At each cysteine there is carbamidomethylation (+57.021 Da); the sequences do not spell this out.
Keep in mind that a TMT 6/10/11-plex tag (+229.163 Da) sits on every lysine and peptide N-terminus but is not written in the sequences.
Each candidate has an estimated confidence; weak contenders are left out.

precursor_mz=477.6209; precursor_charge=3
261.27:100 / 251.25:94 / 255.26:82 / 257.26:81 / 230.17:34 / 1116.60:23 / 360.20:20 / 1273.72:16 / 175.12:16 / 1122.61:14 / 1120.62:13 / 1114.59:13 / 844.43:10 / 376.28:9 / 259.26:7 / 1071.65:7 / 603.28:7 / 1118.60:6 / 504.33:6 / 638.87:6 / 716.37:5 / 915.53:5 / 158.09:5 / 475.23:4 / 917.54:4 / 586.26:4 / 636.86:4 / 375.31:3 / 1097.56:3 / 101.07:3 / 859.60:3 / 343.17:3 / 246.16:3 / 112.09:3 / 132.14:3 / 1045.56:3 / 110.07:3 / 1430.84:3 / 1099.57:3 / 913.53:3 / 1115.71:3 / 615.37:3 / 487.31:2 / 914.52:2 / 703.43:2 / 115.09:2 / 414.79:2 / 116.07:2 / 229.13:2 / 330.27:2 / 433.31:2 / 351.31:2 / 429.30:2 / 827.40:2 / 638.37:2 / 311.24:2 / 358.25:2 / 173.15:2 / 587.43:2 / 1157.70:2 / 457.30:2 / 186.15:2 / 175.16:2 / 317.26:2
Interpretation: KQLQDNAR
Estimated confidence: strong
PTMs: only the fixed ones
Elemental formula: C55[13C]8H109N17[15N]2O18
Theoretical neutral mass: 1429.8407 Da
Bonds covered: 7 of 7
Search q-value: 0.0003
Neutral mass: 1429.841 Da
Stretches of unproven order: none
Peak identities: imm. Q (101.07), imm. R-NH3 (112.09), y1-NH3 (158.09), y1 (175.12), y2-NH3 (229.13), whole tag (230.17), y2 (246.16), y3-NH3 (343.17), b2^2+ (358.25), y3 (360.20), b3^2+ (414.79), y4 (475.23), y5-NH3 (586.26), b1 (587.43), y5 (603.28), y6 (716.37), y7-NH3 (827.40), y7 (844.43), b5 (1071.65), parent (1430.84)

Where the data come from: The sample was obtained from Mytilus galloprovincialis. Peptides were produced with trypsin as the protease. The instrument in this experiment was LTQ Orbitrap Elite.